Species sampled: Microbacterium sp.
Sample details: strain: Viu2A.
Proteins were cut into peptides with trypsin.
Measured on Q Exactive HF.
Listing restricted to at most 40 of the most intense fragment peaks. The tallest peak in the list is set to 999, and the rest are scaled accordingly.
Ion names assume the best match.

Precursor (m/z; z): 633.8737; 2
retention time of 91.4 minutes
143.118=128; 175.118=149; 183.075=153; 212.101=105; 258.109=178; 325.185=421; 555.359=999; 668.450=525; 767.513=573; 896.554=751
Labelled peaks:
m/z 175.12: y1
m/z 555.36: y5
m/z 668.45: y6
m/z 767.51: y7
m/z 896.55: y8
m/z 258.11: b3
m/z 183.08: b2-H2O
Shortlist:
- EAGLEVIPAIVR: 99%
Modifications: none
Molecular formula: C57H99N15O17
Error: -1.2 ppm
Bond coverage: 6 of 11
Residues whose order the peaks leave open: E1-G3, P8-V11